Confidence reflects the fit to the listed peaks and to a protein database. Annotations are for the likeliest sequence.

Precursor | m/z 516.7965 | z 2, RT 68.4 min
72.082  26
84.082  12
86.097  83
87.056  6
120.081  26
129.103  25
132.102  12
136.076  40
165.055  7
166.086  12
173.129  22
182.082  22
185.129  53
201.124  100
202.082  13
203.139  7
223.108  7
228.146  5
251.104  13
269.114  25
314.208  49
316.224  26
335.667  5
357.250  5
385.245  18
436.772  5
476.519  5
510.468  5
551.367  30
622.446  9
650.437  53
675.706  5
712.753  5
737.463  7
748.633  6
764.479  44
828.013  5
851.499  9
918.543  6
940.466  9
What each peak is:
72.08 immonium V
86.10 immonium L/I
87.06 immonium N
136.08 immonium Y
182.08 y(1)
202.08 internal-NS
228.15 b(2)
251.10 y(2)-H2O
269.11 y(2)
551.37 b(5)
650.44 b(6)
764.48 b(7)
Potential peptides:
* ARLPLVNSY (prob. 0.99)
Modifications: none
Monoisotopic mass: 1031.5764 Da
Precursor error: +2.0 ppm
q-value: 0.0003
Stretches of unproven order: A1-R2, L3-L5

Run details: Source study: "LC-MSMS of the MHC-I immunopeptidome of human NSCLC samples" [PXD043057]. Sample organism: Homo sapiens. Sample details: material: lung tumor tissue; clinical group: non-small cell lung carcinoma; extract: MHC class I immunoprecipitation (W6/32), eluted peptides. Undigested sample; no protease applied. Which instrument? orbitrap.